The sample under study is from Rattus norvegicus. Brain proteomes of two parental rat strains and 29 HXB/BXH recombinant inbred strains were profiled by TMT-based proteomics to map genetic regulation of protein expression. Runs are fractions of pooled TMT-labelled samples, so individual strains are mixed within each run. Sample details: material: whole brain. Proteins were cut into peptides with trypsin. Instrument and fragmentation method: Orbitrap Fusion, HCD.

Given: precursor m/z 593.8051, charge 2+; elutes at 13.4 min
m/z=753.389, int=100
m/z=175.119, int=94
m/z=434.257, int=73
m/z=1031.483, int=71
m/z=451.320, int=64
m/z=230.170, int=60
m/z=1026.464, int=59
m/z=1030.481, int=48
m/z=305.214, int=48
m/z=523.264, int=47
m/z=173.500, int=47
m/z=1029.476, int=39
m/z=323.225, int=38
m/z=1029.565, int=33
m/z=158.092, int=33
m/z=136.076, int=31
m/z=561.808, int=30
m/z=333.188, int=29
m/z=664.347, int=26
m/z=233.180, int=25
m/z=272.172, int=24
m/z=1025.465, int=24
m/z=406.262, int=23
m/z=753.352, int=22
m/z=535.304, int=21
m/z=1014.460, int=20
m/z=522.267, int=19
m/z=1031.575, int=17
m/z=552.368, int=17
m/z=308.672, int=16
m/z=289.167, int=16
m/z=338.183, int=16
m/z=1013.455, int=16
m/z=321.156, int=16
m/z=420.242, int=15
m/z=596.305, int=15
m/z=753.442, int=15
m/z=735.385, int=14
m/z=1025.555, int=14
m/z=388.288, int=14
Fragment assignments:
- 175.119: y1 +R
- 338.183: y2 +Y
- 523.264: y4 +AN
- 753.352: y6 +TE
- 434.257: b1 +[+304.2071]-E
- 535.304: b2 +T
- 664.347: b3 +E
- 735.385: b4 +A
- 158.092: y1-NH3
- 321.156: y2-NH3
- 406.262: a1
- 136.076: Imm-Y
- 305.214: cleaved tag
Top candidate: [+304.2071]-ETEANYR, secure
PTMs: a TMTpro tag on the N-terminus
Calculated mass: 1185.5951 Da
Matched intensity: 34%
Stretches of unproven order: none